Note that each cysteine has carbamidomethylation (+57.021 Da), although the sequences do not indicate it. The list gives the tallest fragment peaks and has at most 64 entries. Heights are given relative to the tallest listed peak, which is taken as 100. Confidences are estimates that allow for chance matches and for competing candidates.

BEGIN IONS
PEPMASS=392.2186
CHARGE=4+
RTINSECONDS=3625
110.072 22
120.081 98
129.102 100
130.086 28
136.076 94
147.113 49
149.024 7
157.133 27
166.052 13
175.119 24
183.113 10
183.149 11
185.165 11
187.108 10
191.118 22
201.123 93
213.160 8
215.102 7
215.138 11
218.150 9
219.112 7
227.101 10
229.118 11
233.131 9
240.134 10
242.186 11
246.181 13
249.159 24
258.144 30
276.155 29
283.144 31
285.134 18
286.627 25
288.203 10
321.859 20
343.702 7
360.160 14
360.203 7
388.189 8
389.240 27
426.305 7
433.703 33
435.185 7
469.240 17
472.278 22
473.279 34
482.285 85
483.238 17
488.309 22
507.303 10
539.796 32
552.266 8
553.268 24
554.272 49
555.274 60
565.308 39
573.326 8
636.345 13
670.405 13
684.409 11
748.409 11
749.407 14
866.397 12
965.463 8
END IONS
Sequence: LKEHDQDVLVLEK [99%]
Modifications: none; Explained intensity: 27%; Protein match: Rap guanine nucleotide exchange factor 4 (Rapgef4, Q9EQZ6); Position in protein: 467-479; Organism: Mus musculus; Neutral mass: 1564.845 Da
Fragment matches:
110.072,imm. H
129.102,y1-18
130.086,y1-17
147.113,y1
242.186,b2
258.144,y2-18
276.155,y2
389.240,y3
433.703,b7^2
472.278,y8^2
483.238,b8^2
488.309,y4
866.397,b7
965.463,b8

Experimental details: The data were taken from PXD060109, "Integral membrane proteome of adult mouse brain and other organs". In terms of species, the sample is from Mus musculus. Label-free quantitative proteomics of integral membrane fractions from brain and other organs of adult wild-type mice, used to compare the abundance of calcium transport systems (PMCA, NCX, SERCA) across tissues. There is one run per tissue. The enzyme used for digestion was trypsin.